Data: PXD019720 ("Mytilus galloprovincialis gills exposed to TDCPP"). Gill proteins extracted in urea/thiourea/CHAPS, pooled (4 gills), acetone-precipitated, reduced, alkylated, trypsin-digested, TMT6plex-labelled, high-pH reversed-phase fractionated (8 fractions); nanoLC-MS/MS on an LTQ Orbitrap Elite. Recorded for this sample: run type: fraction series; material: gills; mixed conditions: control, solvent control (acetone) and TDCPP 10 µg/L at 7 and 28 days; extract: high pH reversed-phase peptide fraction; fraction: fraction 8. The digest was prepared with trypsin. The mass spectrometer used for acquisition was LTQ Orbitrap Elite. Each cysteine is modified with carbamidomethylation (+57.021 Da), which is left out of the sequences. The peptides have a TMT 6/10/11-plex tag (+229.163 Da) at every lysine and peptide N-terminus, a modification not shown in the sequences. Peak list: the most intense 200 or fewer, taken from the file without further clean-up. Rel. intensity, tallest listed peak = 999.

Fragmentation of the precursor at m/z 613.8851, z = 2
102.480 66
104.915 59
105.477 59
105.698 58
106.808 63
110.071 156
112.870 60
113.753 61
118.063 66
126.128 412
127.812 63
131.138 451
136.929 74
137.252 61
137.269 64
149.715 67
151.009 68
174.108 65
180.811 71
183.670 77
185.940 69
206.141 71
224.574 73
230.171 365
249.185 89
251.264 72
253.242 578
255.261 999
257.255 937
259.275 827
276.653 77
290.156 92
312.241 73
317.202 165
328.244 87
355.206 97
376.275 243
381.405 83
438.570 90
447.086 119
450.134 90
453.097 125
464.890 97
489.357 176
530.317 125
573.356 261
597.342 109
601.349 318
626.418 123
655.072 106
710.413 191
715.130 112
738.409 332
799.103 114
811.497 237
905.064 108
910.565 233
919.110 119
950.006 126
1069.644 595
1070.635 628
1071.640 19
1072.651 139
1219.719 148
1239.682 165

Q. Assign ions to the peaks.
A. 376.275 (y1+ +K), 489.357 (y2+ +L), 626.418 (y3+ +H), 811.497 (y5+ +NA), 910.565 (y6+ +V), 317.202 (b1+ +S), 530.317 (b3+ +VN), 601.349 (b4+ +A), 738.409 (b5+ +H), 573.356 (a4+), 710.413 (a5+), 110.071 (H immonium), 230.171 (tag ion), 126.128 (reporter ion), 131.138 (reporter ion)

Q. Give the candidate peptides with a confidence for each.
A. SVNAHLK
Posterior probability: 0.98
Alternatives: -

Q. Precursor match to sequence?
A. The theoretical value, m/z 613.8847, yields a relative error of +0.6 ppm.

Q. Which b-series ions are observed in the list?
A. b1, b3, b4 and b5.

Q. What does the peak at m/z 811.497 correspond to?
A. The peak at m/z 811.497 is assigned to y5+, which represents the last 5 residues (NAHLK), charge 1+.